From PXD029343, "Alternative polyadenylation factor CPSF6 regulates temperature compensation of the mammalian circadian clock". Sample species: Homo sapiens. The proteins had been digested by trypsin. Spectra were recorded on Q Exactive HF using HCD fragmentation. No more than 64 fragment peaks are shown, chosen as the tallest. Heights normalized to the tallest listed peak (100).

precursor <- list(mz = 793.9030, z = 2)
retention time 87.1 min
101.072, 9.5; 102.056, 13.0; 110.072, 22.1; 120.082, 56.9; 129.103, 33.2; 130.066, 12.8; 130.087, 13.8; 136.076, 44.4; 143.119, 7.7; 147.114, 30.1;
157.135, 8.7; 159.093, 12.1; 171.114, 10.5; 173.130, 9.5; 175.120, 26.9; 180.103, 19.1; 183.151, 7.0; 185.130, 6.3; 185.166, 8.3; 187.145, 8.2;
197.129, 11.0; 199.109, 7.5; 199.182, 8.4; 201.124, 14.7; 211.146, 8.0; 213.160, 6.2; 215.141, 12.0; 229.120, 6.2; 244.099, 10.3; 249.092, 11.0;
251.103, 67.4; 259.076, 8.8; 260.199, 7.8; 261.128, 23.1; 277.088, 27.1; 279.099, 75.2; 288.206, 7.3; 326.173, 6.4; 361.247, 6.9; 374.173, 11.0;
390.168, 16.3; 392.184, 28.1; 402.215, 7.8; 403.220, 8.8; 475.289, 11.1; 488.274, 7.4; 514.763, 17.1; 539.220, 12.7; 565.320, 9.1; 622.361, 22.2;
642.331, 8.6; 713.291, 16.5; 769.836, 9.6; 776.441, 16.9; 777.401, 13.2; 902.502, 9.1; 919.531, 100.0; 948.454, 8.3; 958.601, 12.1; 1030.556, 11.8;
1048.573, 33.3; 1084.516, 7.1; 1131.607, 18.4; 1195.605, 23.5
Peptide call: DYIM(+15.99)EPSIFNTLK (highly likely, 90%)
Formula: C72H111N15O23S
Calculated monoisotopic mass: 1585.7698 Da
Explained intensity: 69%
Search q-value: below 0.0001
Measured neutral mass: 1585.791 Da
Fragment matches:
101.072, 9.5 n/a; 102.056, 13.0 imm E; 110.072, 22.1 n/a; 120.082, 56.9 imm F; 129.103, 33.2 y1-H2O; 130.066, 12.8 n/a; 130.087, 13.8 y1-NH3; 136.076, 44.4 imm Y; 143.119, 7.7 n/a; 147.114, 30.1 y1;
157.135, 8.7 n/a; 159.093, 12.1 n/a; 171.114, 10.5 n/a; 173.130, 9.5 internal SI-CO; 175.120, 26.9 n/a; 180.103, 19.1 n/a; 183.151, 7.0 n/a; 185.130, 6.3 n/a; 185.166, 8.3 n/a; 187.145, 8.2 internal TL-CO;
197.129, 11.0 internal TL-H2O; 199.109, 7.5 n/a; 199.182, 8.4 n/a; 201.124, 14.7 internal SI; 211.146, 8.0 n/a; 213.160, 6.2 n/a; 215.141, 12.0 internal TL; 229.120, 6.2 n/a; 244.099, 10.3 n/a; 249.092, 11.0 internal M(+15.99)E-CO;
251.103, 67.4 a2; 259.076, 8.8 internal M(+15.99)E-H2O; 260.199, 7.8 y2; 261.128, 23.1 internal IM(+15.99); 277.088, 27.1 internal M(+15.99)E; 279.099, 75.2 b2; 288.206, 7.3 n/a; 326.173, 6.4 n/a; 361.247, 6.9 y3; 374.173, 11.0 b3-H2O;
390.168, 16.3 internal IM(+15.99)E; 392.184, 28.1 b3; 402.215, 7.8 n/a; 403.220, 8.8 n/a; 475.289, 11.1 y4; 488.274, 7.4 n/a; 514.763, 17.1 n/a; 539.220, 12.7 b4; 565.320, 9.1 n/a; 622.361, 22.2 y5;
642.331, 8.6 n/a; 713.291, 16.5 n/a; 769.836, 9.6 n/a; 776.441, 16.9 n/a; 777.401, 13.2 n/a; 902.502, 9.1 y8-NH3; 919.531, 100.0 y8; 948.454, 8.3 n/a; 958.601, 12.1 n/a; 1030.556, 11.8 y9-H2O;
1048.573, 33.3 y9; 1084.516, 7.1 n/a; 1131.607, 18.4 y10-CH4SO; 1195.605, 23.5 y10